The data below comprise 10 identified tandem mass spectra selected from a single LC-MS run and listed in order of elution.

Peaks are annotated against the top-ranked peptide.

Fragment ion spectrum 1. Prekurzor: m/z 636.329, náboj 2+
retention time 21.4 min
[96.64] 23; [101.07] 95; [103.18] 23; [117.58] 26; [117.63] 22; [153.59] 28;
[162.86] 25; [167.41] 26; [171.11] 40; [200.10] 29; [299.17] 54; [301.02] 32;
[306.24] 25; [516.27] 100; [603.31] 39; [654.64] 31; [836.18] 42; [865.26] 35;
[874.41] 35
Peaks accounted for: immonium Q 101.07, b2 171.11, b3 299.17, y5 516.27, y6 603.31, y9 874.41
Peptide matches:
1. VAQVGDVSPGQSK (0.90)
Elemental formula: C53H90N16O20
Calculated mass: 1270.6517 Da
Intensity explained: 50%
Bonds covered: 5 of 12
Protein match: Putative 2Fe-2S ferredoxin (NITMOv2_4488, A0A0K2GJR2)
Species: Nitrospira moscoviensis

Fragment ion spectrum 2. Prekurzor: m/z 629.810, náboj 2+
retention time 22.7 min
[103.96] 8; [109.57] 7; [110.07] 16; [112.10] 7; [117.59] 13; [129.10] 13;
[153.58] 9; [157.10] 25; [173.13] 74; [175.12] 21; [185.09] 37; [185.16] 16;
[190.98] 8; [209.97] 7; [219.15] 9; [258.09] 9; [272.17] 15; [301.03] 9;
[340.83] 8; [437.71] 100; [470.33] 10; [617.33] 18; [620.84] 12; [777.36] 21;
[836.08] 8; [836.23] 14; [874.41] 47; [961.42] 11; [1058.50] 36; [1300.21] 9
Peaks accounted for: PS-CO internal 157.10, a2 173.13, y1 175.12, PS internal 185.09, PC(+57.02) internal 258.09, y8^2+ 437.71, y6 617.33, y7 777.36, y8 874.41, y10 1058.50
Peptide matches:
1. TVPSPC(+57.02)AAQATR (0.90)
Elemental formula: C51H87N17O18S
Calculated mass: 1257.6136 Da
Intensity explained: 65%
Bonds covered: 5 of 11
Protein match: Uncharacterized protein (NITMOv2_0519, A0A0K2G7Q4)
Species: Nitrospira moscoviensis

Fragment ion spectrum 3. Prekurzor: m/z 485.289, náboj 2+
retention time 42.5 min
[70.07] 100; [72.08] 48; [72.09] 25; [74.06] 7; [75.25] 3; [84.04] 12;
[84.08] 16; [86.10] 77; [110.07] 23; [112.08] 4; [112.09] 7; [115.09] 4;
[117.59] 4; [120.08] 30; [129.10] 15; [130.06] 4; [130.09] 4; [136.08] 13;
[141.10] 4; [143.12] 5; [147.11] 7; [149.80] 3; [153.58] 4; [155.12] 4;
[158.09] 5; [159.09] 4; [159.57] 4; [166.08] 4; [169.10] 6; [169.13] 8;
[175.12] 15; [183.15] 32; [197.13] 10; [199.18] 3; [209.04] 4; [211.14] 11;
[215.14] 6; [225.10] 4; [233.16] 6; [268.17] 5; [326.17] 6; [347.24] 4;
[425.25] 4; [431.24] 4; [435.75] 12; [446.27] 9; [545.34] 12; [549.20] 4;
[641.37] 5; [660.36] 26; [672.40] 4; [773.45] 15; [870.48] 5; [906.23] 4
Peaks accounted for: immonium P 70.07, immonium V 72.08, immonium L/I 86.10, immonium R-NH3 112.09, y1-NH3 158.09, a2 169.13, y1 175.12, PI-CO internal 183.15, b2 197.13, PI internal 211.14, PID internal 326.17, y8^2+ 435.75, y4 446.27, y5 545.34, y6 660.36, y7 773.45
Peptide matches:
1. VPIDVAISR (0.99)
Elemental formula: C43H76N12O13
Calculated mass: 968.5655 Da
Intensity explained: 60%
Bonds covered: 6 of 8
Protein match: Thymidylate kinase (tmk, A0A0K2GJB0)
Species: Nitrospira moscoviensis

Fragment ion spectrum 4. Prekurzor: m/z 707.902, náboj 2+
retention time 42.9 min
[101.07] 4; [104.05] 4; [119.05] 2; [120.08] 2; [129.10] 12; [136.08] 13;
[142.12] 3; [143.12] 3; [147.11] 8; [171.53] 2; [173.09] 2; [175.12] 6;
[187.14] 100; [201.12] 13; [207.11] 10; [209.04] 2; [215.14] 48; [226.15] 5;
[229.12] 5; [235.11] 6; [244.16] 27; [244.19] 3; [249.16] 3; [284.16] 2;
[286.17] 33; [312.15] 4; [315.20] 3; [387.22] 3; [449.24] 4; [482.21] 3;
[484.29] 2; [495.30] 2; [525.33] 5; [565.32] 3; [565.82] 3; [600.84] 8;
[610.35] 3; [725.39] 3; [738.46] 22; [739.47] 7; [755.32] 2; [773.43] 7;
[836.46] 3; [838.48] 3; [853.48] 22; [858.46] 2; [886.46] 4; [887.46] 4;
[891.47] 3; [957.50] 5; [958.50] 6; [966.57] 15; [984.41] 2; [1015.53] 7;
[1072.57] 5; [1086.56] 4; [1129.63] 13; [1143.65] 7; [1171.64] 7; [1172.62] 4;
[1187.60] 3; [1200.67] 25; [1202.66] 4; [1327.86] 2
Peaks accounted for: y1-H2O 129.10, immonium Y 136.08, y1 147.11, a2 187.14, ID-CO internal 201.12, AY-CO internal 207.11, b2 215.14, y2-H2O 226.15, ID internal 229.12, AY internal 235.11, y2 244.16, b3 286.17, y3 315.20, b4 449.24, y5 525.33, y10^2+ 565.32, y10^2+ isotope 565.82, y11^2+ 600.84, y7 738.46, y8-NH3 836.46, y8 853.48, y9 966.57, y10 1129.63, a11 1143.65, b11 1171.64, y11 1200.67
Peptide matches:
1. TIAYIDGRPLAPK (0.99)
Elemental formula: C65H107N17O18
Calculated mass: 1413.7980 Da
Intensity explained: 76%
Bonds covered: 9 of 12
Protein match: 3-isopropylmalate dehydratase large subunit (leuC, A0A0K2GK01)
Species: Nitrospira moscoviensis

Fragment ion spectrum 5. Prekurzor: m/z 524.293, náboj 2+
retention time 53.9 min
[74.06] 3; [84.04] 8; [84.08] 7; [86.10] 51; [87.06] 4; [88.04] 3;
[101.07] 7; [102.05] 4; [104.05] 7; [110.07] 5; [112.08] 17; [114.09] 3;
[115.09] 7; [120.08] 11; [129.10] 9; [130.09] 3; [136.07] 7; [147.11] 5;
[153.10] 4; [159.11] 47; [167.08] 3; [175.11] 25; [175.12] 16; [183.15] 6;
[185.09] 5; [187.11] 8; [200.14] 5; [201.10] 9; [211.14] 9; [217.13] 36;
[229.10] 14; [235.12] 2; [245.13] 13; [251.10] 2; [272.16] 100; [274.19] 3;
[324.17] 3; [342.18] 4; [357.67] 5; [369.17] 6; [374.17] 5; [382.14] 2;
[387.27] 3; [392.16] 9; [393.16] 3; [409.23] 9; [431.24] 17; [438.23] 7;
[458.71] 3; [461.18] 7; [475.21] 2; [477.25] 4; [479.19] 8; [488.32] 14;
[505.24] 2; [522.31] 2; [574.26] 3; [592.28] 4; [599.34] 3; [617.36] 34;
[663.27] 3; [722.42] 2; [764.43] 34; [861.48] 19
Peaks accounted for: immonium T 74.06, immonium E-H2O 84.04, immonium L/I 86.10, immonium E 102.05, immonium F 120.08, a2 159.11, y1 175.12, b2 187.11, y2 274.19, PFE internal 374.17, y3 387.27, y7^2+ 431.24, PFET internal 475.21, y4 488.32, y5-H2O 599.34, y5 617.36, y6 764.43, y7 861.48
Peptide matches:
1. SVPFETIVR (0.99)
Elemental formula: C48H78N12O14
Calculated mass: 1046.5760 Da
Intensity explained: 41%
Bonds covered: 7 of 8
Protein match: Pup deamidase/depupylase (dop, A0A0K2GGI6)
Species: Nitrospira moscoviensis

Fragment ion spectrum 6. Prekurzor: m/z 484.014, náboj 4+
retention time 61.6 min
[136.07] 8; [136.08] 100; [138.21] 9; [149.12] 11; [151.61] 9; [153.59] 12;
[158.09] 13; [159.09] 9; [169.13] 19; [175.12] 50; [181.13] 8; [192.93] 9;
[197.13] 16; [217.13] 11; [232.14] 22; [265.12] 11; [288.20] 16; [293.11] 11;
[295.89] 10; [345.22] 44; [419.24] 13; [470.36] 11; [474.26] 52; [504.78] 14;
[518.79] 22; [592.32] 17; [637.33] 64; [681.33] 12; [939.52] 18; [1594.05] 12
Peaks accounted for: immonium Y 136.08, y1-NH3 158.09, PV-CO internal 169.13, y1 175.12, PV internal 197.13, a2 217.13, y2 232.14, YE-CO internal 265.12, YE internal 293.11, y3 345.22, y4 474.26, b10^2+ 592.32, y5 637.33
Peptide matches:
1. FPEDKIKEPVIYEIGR (0.90)
Elemental formula: C90H141N21O26
Calculated mass: 1932.0357 Da
Intensity explained: 68%
Bonds covered: 6 of 15
Protein match: NIL domain-containing protein (NITMOv2_2401, A0A0K2GCX8)
Species: Nitrospira moscoviensis

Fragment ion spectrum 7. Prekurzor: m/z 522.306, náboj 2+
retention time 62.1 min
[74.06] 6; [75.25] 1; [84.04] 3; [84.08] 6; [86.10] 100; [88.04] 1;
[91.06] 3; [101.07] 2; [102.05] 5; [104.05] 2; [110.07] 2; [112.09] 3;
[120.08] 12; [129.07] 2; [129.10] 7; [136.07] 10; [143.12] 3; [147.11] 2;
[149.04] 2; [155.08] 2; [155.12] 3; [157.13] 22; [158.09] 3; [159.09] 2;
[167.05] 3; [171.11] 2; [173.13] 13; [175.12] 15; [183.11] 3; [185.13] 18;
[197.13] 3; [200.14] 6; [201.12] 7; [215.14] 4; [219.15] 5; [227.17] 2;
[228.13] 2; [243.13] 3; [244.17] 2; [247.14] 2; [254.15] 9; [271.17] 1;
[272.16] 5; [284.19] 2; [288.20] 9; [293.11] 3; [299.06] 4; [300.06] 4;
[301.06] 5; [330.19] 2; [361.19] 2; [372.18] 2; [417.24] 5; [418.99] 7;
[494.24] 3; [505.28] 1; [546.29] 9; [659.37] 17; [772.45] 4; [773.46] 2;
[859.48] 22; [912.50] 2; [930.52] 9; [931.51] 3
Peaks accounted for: immonium E-H2O 84.04, immonium L/I 86.10, immonium E 102.05, immonium R-NH3 112.09, a2 157.13, y1-NH3 158.09, SI-CO internal 173.13, y1 175.12, SI-H2O internal 183.11, b2 185.13, SI internal 201.12, LE-CO internal 215.14, IL internal 227.17, LE internal 243.13, a3 244.17, b3-H2O 254.15, y2-NH3 271.17, b3 272.16, y2 288.20, y5^2+ 330.19, LEE internal 372.18, y3 417.24, y4 546.29, y5 659.37, y6 772.45, y7 859.48, y8 930.52
Peptide matches:
1. IASILEEIR (0.99)
Elemental formula: C46H82N12O15
Calculated mass: 1042.6023 Da
Intensity explained: 70%
Bonds covered: 8 of 8
Protein match: Protein SirB1 N-terminal domain-containing protein (NITMOv2_0469, A0A0K2G7K7)
Species: Nitrospira moscoviensis

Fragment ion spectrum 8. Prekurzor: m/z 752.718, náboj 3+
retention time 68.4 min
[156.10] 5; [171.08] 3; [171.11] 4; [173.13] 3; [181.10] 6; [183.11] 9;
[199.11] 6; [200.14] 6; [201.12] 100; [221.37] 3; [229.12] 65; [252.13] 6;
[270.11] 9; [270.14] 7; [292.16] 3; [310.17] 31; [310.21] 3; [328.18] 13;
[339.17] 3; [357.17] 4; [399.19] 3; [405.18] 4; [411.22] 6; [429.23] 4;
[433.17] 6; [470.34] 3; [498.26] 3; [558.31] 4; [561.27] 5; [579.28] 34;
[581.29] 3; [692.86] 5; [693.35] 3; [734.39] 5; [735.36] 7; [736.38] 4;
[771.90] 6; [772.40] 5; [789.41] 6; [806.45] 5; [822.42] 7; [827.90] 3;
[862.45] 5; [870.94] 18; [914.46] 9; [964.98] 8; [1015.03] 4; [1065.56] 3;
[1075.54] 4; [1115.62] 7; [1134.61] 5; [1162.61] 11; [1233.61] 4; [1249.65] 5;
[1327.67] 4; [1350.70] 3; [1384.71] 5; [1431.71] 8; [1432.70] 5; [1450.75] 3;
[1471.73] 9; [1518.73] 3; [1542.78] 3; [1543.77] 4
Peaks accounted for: PT-CO internal 171.11, PT-H2O internal 181.10, PT internal 199.11, a2 201.12, b2 229.12, PTA-H2O internal 252.13, GPD internal 270.11, PTA internal 270.14, y2-H2O 292.16, y2 310.17, b3 328.18, SPTA internal 357.17, b4-H2O 411.22, b4 429.23, PGDY internal 433.17, b5-H2O 498.26, y10^2+ 558.31, y5-H2O 561.27, y5 579.28, y13^2+ 692.86, y14^2+ 736.38, y15^2+ 771.90, y7-NH3 772.40, y7 789.41, y16^2+ 822.42, y17-NH3^2+ 862.45, y17^2+ 870.94, y18^2+ 914.46, y19^2+ 964.98, y10 1115.62, y12 1327.67, y13 1384.71, y14 1471.73, y15 1542.78, y15 isotope 1543.77
Peptide matches:
1. DIVTSPTASGPDGRLPLPGDYK (0.99)
Elemental formula: C99H158N26O34
Calculated mass: 2255.1434 Da
Intensity explained: 76%
Bonds covered: 13 of 21
Protein match: Hemoglobin-like protein HbN (Modular protein) (Modular protein) (NITMOv2_4131, A0A0K2GHS1)
Species: Nitrospira moscoviensis

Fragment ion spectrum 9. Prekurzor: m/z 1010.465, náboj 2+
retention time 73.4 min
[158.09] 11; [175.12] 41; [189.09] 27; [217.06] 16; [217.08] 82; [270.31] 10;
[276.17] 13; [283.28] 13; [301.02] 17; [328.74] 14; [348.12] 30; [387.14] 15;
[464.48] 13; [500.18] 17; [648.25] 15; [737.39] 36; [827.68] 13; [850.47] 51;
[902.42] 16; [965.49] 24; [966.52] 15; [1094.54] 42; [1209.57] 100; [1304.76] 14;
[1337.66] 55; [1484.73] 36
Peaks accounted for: y1-NH3 158.09, y1 175.12, a2 189.09, b2 217.08, FK internal 276.17, b3 348.12, y6 737.39, y7 850.47, y15^2+ 902.42, y8 965.49, y9 1094.54, y10 1209.57, y11 1337.66, y12 1484.73
Peptide matches:
1. SEMSTFKDEDIFNTISR (0.99)
Elemental formula: C86H134N22O32S
Calculated mass: 2018.9255 Da
Intensity explained: 77%
Bonds covered: 10 of 16
Protein match: Putative dihem cytochrome c (NITMOv2_0741, A0A0K2G990)
Species: Nitrospira moscoviensis

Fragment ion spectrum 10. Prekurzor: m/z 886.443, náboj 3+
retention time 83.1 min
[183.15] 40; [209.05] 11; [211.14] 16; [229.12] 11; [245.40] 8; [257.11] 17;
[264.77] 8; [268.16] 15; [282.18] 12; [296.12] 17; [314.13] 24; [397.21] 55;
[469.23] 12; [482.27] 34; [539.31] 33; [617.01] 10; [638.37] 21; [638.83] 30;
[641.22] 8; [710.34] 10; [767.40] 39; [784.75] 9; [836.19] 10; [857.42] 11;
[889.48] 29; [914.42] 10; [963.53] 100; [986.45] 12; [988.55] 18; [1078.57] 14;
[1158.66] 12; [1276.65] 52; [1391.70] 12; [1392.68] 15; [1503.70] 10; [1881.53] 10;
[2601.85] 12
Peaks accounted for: PI-CO internal 183.15, PI internal 211.14, VE internal 229.12, b3 268.16, API internal 282.18, DPT-H2O internal 296.12, DPT internal 314.13, b4 397.21, PIEE internal 469.23, y9^2+ 482.27, y5 539.31, y6 638.37, y12^2+ 638.83, y7 767.40, b8 857.42, b9 914.42, y9 963.53, y10 1078.57, y12 1276.65, y13 1391.70
Peptide matches:
1. GPIEEALM(+15.99)GAPIADPTDPVEVGHVAR (0.90)
Elemental formula: C115H185N31O39S
Calculated mass: 2656.3167 Da
Intensity explained: 73%
Bonds covered: 11 of 25
Protein match: Putative NiFe hydrogenase large subunit (NITMOv2_1640, A0A088NAA0)
Species: Nitrospira moscoviensis

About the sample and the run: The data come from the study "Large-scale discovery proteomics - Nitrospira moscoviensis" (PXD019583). Organism(s): Nitrospira moscoviensis. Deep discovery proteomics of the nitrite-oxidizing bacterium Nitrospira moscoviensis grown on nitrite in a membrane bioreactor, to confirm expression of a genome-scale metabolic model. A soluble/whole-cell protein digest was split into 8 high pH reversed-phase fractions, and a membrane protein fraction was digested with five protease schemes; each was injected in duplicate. The proteins underwent trypsin digestion. The peptides were measured on Q Exactive.